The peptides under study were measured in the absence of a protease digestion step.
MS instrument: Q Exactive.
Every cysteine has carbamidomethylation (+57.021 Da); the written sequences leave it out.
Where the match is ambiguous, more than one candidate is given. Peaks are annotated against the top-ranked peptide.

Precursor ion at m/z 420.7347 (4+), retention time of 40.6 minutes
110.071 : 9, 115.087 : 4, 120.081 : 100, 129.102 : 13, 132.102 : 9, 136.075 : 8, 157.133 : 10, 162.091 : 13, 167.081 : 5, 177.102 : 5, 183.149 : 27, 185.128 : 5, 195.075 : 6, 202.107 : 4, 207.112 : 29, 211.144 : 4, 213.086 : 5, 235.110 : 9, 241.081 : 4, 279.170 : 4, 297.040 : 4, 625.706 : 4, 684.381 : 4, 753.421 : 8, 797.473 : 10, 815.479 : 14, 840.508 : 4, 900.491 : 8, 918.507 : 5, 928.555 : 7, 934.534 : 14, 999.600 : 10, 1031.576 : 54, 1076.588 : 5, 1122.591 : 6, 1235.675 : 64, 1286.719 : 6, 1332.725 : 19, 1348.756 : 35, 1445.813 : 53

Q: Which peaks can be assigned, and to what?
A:
y1 +L 132.10
y2 +F 279.17
y6 797.47
y7 +H 934.53
y8 +P 1031.58
y10 +GF 1235.68
y11 +I 1348.76
y12 +P 1445.81
b2 +FS 235.11
a2 207.11
internal PI-CO 183.15
internal PI 211.14
internal PHKRPH 753.42
imm. H 110.07
imm. F 120.08

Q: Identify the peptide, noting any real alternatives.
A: {"FSPIGFPHKRPHFL": "99%"}

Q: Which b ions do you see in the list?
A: b2.

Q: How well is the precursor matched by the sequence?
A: m/z calculated: 420.7347. Resulting error: 0.0 ppm.

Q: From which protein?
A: Clusterin (Clu, Q06890), residues 205 to 218.